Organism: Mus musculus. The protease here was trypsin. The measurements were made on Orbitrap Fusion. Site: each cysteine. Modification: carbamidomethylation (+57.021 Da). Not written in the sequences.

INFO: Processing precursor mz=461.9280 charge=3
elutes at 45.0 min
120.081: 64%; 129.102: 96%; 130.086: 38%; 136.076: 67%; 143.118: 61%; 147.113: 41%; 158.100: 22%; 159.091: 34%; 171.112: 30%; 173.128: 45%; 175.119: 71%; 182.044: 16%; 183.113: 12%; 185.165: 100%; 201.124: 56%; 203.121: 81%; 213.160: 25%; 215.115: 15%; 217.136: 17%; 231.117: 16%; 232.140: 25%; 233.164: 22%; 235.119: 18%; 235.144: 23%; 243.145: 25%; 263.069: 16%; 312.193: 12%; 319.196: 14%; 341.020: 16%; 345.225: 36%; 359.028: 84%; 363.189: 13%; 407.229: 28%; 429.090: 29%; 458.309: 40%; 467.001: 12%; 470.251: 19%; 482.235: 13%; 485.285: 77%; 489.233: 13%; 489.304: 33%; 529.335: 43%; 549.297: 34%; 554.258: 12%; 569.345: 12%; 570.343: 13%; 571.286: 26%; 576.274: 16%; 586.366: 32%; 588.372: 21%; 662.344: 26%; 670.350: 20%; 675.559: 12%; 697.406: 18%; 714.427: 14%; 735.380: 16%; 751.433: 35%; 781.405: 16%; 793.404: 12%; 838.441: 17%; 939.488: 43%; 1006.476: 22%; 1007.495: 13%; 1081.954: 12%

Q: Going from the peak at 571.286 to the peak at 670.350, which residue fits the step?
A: The spacing comes out at 99.064. That corresponds to valine (V), residue mass 99.068.

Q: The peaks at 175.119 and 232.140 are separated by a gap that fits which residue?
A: Peak-to-peak difference 57.021; matches glycine (G), residue mass 57.021.

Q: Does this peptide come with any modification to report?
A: The answer is no.

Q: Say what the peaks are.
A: 175.119 -> y1 +R, 232.140 -> y2 +G, 345.225 -> y3 +L, 458.309 -> y4 +L, 586.366 -> y5 +Q, 714.427 -> y6 +Q, 243.145 -> b2 +KN, 571.286 -> b5 +QEA, 670.350 -> b6 +V, 215.115 -> y2-NH3, 569.345 -> y5-NH3, 697.406 -> y6-NH3, 482.235 -> b4-H2O, 554.258 -> b5-NH3

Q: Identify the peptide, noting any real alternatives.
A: KNQEAVQQLLGR, confident
Likely interfering peptide: VIMVTGDHPITAK (3+, m/z 461.26): 147.113 -> y1, 213.160 -> b2, 319.196 -> y3, 529.335 -> y5, 838.441 -> y8, 939.488 -> y9